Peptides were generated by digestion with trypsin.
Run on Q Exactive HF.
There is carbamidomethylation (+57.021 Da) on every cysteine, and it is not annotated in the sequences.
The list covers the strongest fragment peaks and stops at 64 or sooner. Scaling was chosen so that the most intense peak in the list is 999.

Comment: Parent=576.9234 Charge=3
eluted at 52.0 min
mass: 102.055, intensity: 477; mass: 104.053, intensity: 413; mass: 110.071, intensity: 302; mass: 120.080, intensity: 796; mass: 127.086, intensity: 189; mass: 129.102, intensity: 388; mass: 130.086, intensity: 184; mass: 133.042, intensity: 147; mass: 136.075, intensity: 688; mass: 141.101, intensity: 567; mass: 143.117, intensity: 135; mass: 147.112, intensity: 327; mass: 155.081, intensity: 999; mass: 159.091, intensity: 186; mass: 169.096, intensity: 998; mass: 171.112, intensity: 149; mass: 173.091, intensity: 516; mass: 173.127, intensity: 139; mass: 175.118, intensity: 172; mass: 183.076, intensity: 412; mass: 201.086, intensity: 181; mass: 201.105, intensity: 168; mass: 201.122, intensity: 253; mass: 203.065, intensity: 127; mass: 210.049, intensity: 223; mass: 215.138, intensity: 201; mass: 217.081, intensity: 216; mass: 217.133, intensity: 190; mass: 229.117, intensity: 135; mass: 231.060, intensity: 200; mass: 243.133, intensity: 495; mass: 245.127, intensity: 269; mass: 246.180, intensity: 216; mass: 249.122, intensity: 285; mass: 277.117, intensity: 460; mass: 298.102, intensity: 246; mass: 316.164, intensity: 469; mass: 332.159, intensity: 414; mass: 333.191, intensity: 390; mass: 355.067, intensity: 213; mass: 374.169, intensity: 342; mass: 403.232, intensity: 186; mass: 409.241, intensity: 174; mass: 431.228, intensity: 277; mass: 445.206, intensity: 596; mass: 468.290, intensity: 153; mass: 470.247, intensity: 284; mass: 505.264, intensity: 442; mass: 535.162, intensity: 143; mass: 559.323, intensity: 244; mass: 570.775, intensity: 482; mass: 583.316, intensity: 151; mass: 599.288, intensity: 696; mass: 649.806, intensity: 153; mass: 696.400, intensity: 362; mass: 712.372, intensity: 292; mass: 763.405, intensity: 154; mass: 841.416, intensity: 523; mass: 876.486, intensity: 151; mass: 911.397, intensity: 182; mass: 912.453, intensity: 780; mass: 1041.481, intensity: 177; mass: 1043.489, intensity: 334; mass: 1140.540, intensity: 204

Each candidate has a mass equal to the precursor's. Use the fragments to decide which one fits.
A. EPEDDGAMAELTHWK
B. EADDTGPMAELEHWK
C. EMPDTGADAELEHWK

Selected: B, EADDTGPMAELEHWK. How many b and y ions match? 3 for A, 12 for B and 7 for C.

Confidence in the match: 99%
Annotated peaks: 147.11 is y1 | 333.19 is y2 | 470.25 is y3 | 599.29 is y4 | 712.37 is y5 | 841.42 is y6 | 912.45 is y7 | 1043.49 is y8 | 1140.54 is y9 | 570.78 is y9^2 | 649.81 is y11^2 | 201.09 is b2 | 129.10 is y1-H2O | 130.09 is y1-NH3 | 316.16 is y2-NH3 | 183.08 is b2-H2O | 298.10 is b3-H2O | 102.06 is a1 | 173.09 is a2 | 445.21 is int(MAEL) | 104.05 is immonium M | 110.07 is immonium H | 159.09 is immonium W
Probable second peptide in the scan: MCDQISDAILDAHLK (3+), giving 468.29 is y4 | 535.16 is b4 | 583.32 is y5 | 696.40 is y6